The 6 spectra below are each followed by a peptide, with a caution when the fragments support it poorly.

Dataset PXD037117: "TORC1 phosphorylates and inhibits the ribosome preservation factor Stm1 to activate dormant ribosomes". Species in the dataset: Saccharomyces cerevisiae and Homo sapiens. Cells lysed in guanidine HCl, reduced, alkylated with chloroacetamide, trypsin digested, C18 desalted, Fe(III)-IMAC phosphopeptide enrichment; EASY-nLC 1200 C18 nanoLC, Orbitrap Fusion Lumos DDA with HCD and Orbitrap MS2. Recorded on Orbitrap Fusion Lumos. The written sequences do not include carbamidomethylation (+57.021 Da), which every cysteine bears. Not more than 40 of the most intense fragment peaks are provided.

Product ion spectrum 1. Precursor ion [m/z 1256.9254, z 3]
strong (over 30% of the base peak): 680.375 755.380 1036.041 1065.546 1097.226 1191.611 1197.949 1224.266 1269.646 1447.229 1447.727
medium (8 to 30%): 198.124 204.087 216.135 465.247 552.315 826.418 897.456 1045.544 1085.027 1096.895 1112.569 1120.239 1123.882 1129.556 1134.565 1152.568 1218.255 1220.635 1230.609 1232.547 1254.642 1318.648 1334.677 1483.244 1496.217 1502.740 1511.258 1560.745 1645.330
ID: no peptide assigned

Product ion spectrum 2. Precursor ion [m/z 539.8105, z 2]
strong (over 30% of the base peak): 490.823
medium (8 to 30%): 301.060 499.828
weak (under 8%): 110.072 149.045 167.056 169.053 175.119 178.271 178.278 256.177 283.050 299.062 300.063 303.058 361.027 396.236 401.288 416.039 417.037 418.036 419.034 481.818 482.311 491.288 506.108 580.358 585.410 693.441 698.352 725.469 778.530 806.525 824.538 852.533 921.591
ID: no peptide assigned

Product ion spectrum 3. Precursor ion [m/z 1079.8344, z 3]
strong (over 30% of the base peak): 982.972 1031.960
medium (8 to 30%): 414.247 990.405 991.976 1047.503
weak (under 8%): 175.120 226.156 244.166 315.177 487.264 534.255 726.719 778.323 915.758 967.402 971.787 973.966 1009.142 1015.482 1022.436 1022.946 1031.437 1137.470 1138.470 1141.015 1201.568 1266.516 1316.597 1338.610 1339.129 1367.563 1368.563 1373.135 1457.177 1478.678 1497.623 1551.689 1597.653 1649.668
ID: no reliable match

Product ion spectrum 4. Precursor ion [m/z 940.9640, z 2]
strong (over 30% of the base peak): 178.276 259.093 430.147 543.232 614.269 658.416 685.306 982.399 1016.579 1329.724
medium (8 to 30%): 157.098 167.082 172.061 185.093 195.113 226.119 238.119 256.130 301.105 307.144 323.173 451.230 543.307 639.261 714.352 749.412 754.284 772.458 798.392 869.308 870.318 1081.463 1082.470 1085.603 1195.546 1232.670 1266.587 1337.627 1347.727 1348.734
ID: SPTPAPFS(ph)PFNPTSLIK (confidence 0.99)
Modified residues: phosphorylation on S8
Molecular formula: C85H130N19O27P
Share of listed intensity explained: 29%
Backbone bonds with an ion: 6 of 16
Assigned peaks:
y_6: 658.416
y_7: 772.458
y_9: 1016.579
y_12^2: 714.352
y_14^2: 798.392
b_2: 185.093
y_10-H3PO4: 1085.603
y_10-H3PO4^2: 543.307
y_11-H3PO4: 1232.670
y_12-H3PO4: 1329.724
y_14-H3PO4^2: 749.412
b_2-H2O: 167.082
a_2: 157.098

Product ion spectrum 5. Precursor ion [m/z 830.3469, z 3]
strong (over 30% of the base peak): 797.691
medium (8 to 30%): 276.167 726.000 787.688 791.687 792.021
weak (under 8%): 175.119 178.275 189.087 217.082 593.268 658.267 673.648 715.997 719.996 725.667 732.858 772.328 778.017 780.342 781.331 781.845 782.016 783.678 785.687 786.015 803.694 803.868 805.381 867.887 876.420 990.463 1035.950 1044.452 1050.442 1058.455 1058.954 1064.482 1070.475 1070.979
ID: no peptide assigned

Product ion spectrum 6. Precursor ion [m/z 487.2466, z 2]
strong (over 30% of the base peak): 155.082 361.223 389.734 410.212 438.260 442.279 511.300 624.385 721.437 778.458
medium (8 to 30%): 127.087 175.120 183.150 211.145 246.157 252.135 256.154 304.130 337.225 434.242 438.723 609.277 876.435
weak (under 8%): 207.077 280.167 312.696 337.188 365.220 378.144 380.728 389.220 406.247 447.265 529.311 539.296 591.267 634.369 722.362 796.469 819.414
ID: unassigned